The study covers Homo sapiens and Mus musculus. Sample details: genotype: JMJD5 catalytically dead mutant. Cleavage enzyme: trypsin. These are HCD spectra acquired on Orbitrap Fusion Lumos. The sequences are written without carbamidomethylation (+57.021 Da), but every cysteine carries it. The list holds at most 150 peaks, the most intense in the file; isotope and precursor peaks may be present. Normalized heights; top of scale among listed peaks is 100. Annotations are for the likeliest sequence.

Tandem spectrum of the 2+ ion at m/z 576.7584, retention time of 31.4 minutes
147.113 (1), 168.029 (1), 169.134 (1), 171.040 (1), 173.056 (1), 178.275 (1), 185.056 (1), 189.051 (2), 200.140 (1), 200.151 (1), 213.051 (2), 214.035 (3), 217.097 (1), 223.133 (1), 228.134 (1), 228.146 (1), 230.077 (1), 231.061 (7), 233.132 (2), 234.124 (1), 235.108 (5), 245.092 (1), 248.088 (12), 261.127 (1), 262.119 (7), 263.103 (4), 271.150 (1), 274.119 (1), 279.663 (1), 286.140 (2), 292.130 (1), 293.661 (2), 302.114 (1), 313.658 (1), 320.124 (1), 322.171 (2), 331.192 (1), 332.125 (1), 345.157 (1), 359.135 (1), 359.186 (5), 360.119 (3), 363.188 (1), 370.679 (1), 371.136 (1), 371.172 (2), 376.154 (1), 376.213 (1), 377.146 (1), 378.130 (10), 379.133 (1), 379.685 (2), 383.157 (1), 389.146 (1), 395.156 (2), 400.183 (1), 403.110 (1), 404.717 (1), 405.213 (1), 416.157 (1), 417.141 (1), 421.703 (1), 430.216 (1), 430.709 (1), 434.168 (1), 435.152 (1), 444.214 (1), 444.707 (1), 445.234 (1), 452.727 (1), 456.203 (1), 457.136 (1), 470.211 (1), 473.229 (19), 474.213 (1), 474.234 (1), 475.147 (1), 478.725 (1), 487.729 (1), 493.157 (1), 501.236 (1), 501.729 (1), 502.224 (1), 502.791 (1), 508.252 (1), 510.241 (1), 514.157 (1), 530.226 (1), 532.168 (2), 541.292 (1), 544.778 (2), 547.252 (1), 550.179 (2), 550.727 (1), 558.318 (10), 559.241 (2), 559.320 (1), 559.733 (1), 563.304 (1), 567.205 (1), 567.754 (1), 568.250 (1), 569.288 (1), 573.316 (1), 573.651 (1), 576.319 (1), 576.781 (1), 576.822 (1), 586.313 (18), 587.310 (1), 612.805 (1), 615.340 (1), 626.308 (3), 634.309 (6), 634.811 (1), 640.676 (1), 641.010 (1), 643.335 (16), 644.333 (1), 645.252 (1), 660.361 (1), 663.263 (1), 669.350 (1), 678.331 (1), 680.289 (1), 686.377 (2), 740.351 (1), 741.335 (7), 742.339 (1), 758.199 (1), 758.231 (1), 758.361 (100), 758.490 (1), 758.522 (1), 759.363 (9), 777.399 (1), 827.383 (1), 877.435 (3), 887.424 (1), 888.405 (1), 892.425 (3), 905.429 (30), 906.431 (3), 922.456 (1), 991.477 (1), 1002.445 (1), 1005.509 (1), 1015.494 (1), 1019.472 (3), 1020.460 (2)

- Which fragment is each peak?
  * 248.088 = y2
* 395.156 = y3
* 567.205 = y5
* 680.289 = y6
* 228.146 = b2
* 359.186 = b3
* 473.229 = b4
* 586.313 = b5
* 293.661 = b5^2
* 643.335 = b6
* 322.171 = b6^2
* 758.361 = b7
* 379.685 = b7^2
* 905.429 = b8
* 1019.472 = b9
* 510.241 = b9^2
* 230.077 = y2-H2O
* 231.061 = y2-NH3
* 377.146 = y3-H2O
* 378.130 = y3-NH3
* 493.157 = y4-NH3
* 550.179 = y5-NH3
* 663.263 = y6-NH3
* 456.203 = b4-NH3
* 569.288 = b5-NH3
* 626.308 = b6-NH3
* 313.658 = b6-NH3^2
* 740.351 = b7-H2O
* 741.335 = b7-NH3
* 370.679 = b7-H2O^2
* 371.172 = b7-NH3^2
* 887.424 = b8-H2O
* 888.405 = b8-NH3
* 444.214 = b8-H2O^2
* 444.707 = b8-NH3^2
* 1002.445 = b9-NH3
* 501.236 = b9-H2O^2
* 501.729 = b9-NH3^2
* 200.151 = a2
* 331.192 = a3
* 445.234 = a4
* 558.318 = a5
* 615.340 = a6
* 877.435 = a8
* 991.477 = a9
* 567.754 = prec-H2O^2
* 173.056 = internal-GD
* 200.140 = internal-NL-CO
* 228.134 = internal-NL
* 234.124 = internal-FN-CO
* 235.108 = internal-DF-CO
* 262.119 = internal-FN
* 263.103 = internal-DF
* 286.140 = internal-LGD
* 320.124 = internal-GDF
* 400.183 = internal-NLGD
* 430.216 = internal-AMNL
* 434.168 = internal-GDFN
* 379.133 = y3-NH3 iso1
* 474.234 = b4 iso1
* 559.320 = a5 iso1
* 644.333 = b6 iso1
* 742.339 = b7-NH3 iso1
* 759.363 = b7 iso1
* 906.431 = b8 iso1

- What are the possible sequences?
  RAMNLGDFND
Probability correct: 99%
Other candidates: none

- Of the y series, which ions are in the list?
  y2, y3, y5 and y6.

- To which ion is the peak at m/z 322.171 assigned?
  m/z 322.171 corresponds to b6^2, i.e. the first 6 residues (RAMNLG), charge 2+.

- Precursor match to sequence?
  That is an error of -0.6 ppm, since the calculated m/z is 576.7588.

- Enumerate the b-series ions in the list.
  b2, b3, b4, b5, b6, b7, b8 and b9.